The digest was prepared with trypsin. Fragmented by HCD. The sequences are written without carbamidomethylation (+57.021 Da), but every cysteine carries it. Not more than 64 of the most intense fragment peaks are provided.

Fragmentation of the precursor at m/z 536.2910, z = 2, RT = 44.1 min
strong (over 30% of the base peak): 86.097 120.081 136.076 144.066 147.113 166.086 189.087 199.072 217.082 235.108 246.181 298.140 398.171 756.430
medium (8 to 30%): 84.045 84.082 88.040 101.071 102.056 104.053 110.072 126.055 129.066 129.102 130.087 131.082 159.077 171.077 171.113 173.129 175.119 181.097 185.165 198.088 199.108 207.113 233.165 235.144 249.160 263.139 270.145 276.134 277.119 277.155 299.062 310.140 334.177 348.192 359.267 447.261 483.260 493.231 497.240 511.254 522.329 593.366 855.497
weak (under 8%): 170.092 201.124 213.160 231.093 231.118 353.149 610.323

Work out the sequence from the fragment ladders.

Since the precursor at m/z 536.2910 has charge 2+, its neutral mass is 1070.567 Da.

y series, C-terminal end first, starting from the mass of water plus a proton (19.018):
y1 147.113: +128.095 = K
y2 246.181: +99.068 = V
y3 359.267: +113.086 = L/I
y4 522.329: +163.062 = Y
y5 593.366: +71.037 = A
y6 756.430: +163.064 = Y
y7 855.497: +99.067 = V
Subtracting the last y ion from MH+: 216.08 = perhaps D + T, or E + S (order unknown)

Putting the steps together: [gap 216.08]VYAYLVK. This is not a full sequence. Read L as L or I.

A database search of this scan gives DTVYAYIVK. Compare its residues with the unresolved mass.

DT accounts for the 216.08 gap (calc. 216.075).
Peptide mass: 1070.565 Da (calculated).

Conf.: firm
Identified fragments: 84.082 (Imm-K-NH3), 86.097 (Imm-L/I), 88.040 (a1+), 129.102 (y1-H2O+), 130.087 (y1-NH3+), 136.076 (Imm-Y), 147.113 (y1+), 173.129 (int(TV-CO)), 185.165 (int(IV-CO)), 189.087 (a2+), 199.072 (b2-H2O+), 201.124 (int(TV)), 207.113 (int(YA-CO)), 213.160 (int(IV)), 217.082 (b2+), 235.108 (int(YA)), 235.144 (int(VY-CO)), 246.181 (y2+), 249.160 (int(YI-CO)), 263.139 (int(VY)), 277.155 (int(YI)), 298.140 (b3-H2O+), 334.177 (int(VYA)), 348.192 (int(AYI)), 359.267 (y3+), 398.171 (int(YAY)), 447.261 (int(AYIV)), 497.240 (int(VYAY)), 511.254 (int(YAYI)), 522.329 (y4+), 593.366 (y5+), 756.430 (y6+), 855.497 (y7+)